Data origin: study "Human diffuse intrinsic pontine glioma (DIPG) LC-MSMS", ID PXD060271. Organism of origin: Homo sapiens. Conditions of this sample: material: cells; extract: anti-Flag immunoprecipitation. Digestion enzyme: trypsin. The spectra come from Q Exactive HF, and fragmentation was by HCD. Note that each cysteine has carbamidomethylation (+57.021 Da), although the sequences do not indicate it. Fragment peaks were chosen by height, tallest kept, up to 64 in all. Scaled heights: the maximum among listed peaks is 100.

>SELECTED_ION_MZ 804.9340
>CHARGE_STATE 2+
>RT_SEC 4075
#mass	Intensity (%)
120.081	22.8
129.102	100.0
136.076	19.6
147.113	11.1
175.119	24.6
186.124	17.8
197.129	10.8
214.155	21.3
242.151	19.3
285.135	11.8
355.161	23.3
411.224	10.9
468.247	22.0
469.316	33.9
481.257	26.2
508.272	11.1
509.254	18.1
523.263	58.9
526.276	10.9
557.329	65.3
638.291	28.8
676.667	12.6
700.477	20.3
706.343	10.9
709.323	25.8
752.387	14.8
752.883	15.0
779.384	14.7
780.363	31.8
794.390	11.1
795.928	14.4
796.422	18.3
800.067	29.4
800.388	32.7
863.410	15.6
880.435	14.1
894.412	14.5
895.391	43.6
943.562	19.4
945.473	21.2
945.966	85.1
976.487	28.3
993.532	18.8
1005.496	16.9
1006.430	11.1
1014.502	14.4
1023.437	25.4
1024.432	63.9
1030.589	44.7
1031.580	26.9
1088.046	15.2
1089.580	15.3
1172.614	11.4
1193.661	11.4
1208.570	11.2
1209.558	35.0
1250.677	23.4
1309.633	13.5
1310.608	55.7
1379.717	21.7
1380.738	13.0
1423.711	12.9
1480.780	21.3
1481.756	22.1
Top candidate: KTEGYSGADISIIVR (almost certain, 99%)
Mods: none; Bond coverage: 8 of 14; Stretches of unproven order: G7-D9, I10-V14
Peak labels: 136.076 immonium Y; 175.119 y1; 700.477 y6; 795.928 prec-H2O(2+); 796.422 prec-NH3(2+); 943.562 y9; 1030.589 y10; 1193.661 y11; 1250.677 y12; 1379.717 y13; 1480.780 y14